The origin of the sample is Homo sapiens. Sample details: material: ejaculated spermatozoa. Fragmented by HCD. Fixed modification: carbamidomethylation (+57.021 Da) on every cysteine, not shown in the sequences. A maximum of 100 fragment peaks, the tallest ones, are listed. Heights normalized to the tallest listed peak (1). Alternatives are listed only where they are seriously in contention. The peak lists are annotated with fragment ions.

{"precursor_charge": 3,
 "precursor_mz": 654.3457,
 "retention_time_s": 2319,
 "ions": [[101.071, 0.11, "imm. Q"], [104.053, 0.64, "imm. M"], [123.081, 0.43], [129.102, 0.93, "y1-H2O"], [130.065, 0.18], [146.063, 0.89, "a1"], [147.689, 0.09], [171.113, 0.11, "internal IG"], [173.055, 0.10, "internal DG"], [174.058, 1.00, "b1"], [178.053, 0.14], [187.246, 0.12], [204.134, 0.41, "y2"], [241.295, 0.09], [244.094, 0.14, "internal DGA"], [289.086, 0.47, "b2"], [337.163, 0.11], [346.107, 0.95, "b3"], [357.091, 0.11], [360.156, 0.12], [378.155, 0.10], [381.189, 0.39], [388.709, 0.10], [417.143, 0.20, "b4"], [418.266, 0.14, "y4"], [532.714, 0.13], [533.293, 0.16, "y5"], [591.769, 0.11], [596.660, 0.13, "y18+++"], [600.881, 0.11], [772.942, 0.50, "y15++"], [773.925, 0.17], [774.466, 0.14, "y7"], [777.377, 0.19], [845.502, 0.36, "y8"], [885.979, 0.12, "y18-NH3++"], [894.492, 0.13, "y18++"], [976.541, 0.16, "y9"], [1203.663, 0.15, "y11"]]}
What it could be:
1. (ac)-MDGAAAAKQVMALKDTIGK: 99%
Modifications: acetylation on the N-terminus
Molecular formula: C83H145N23O27S2
Calculated monoisotopic mass: 1960.0122 Da
Explained intensity: 75%
Backbone bonds with an ion: 11 of 18
From protein: Outer dense fiber protein 2 (ODF2, Q5BJF6)
Position in protein: 216-234
Protein's organism: Homo sapiens
Order not fixed by the main ion series: A5-K8, Q9-V10, L13-K14, T16-I17, G18-K19